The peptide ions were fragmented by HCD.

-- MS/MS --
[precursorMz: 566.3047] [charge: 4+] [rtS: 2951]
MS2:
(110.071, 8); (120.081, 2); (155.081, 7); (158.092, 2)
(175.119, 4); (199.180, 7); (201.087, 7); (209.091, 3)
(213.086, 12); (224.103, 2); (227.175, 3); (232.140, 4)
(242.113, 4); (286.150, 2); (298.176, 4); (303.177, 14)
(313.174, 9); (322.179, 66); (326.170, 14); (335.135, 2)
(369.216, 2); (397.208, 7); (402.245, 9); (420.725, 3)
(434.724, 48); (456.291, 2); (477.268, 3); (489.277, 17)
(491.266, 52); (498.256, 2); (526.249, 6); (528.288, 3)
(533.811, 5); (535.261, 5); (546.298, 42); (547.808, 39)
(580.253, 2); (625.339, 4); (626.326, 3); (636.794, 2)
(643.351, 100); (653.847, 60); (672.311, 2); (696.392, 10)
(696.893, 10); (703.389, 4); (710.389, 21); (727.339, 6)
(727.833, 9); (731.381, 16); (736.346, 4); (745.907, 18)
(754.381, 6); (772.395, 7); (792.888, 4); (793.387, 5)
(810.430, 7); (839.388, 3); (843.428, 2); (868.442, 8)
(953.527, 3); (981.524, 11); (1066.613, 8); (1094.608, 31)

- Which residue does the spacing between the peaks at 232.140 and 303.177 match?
  The difference is 71.037, which corresponds to alanine (A), residue mass 71.037.

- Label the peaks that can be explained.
  y1 (175.119), y2 (232.140), y3 (303.177), y4 (402.245), y5 (489.277), y6 (546.298), y7 (643.351), y7²⁺ (322.179), y8 (772.395), y9 (843.428), b5 (535.261), b7 (731.381), b8 (868.442), b8²⁺ (434.724), b9 (981.524), b9²⁺ (491.266), b10 (1094.608), b10²⁺ (547.808), b12²⁺ (653.847), b13²⁺ (710.389), b14²⁺ (745.907), b15²⁺ (810.430), y1-NH3 (158.092), y3-NH3 (286.150), y6-H2O (528.288), y7-H2O (625.339), y7-NH3 (626.326), y7-H2O²⁺ (313.174), y8-H2O (754.381), a7 (703.389), a9 (953.527), a10 (1066.613), int. PG (155.081), int. LL-CO (199.180), int. AE (201.087), int. PD (213.086), int. PGS-H2O (224.103), int. LL (227.175), int. PGS (242.113), int. LPD (326.170), int. PDIA (397.208), int. PDIAE (526.249), imm. H (110.071), imm. F (120.081)

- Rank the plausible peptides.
  RSSGFPVHLLPDIAEPGSVAGR
Match confidence: very strong, 99%

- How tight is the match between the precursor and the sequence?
  The calculated m/z equals 566.3052; accordingly, the error equals -0.9 ppm.

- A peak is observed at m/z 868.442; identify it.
  m/z 868.442 represents b8, namely the first 8 residues (RSSGFPVH), charge 1+.

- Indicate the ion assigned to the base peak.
  Identity of m/z 643.351: y7 - the last 7 residues (PGSVAGR), charge 1+.